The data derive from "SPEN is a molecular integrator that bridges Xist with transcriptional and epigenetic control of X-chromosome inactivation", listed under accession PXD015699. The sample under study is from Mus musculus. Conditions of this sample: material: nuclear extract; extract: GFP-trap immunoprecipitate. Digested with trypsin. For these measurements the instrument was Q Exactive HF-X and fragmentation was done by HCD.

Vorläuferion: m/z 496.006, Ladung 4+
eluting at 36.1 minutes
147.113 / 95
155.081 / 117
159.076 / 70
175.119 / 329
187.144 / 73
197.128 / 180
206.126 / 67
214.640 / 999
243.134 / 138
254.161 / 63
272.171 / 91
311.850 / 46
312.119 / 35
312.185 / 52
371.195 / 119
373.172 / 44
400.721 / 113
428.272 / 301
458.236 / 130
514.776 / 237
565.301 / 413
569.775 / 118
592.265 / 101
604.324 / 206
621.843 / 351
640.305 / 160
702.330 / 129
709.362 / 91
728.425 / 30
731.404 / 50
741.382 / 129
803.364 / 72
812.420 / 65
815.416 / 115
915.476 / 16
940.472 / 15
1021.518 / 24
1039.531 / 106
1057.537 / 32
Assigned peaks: 175.119 y1 +R; 604.324 y5; 741.382 y6 +H; 371.195 y6^2; 812.420 y7 +A; 940.472 y8 +Q; 569.775 y10-17^2; 312.119 b3-18; 709.362 b6-18
Best match: EAELRQVQSQAHGLQMR
Conf.: highly likely
Runners-up: none in contention
Calculated monoisotopic mass: 1979.9959 Da; Bonds covered: 5 of 16; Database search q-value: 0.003; From protein: Structural maintenance of chromosomes protein 1A (Smc1a, Q9CU62); Position in protein: 695-711; Measured neutral mass: 1979.995 Da